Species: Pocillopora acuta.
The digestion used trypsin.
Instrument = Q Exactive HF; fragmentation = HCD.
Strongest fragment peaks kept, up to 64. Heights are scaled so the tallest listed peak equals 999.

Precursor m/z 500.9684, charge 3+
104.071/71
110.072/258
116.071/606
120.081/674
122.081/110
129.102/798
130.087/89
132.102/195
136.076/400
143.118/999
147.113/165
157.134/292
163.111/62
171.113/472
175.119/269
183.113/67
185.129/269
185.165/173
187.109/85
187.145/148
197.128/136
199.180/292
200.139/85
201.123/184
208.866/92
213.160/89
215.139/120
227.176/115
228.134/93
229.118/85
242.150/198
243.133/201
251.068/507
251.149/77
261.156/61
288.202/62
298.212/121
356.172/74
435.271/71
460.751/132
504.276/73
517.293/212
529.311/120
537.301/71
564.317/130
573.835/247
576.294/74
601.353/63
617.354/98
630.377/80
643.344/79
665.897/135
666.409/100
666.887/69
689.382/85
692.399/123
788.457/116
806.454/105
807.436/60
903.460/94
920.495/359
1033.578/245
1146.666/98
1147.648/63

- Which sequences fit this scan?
  GIAIIINNKEFLR (confidence 99%)

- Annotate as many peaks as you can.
  imm(F) = 120.08; a2 = 143.12; b2 = 171.11; y1 = 175.12; b3 = 242.15; y2 = 288.20; int(IAI) = 298.21; y3 = 435.27; y7 2+ = 460.75; y8 2+ = 517.29; y4 = 564.32; y9 2+ = 573.84; y10 2+ = 630.38; y11 2+ = 665.90; y6 = 806.45; y7-NH3 = 903.46; y7 = 920.50; y8 = 1033.58; y9 = 1146.67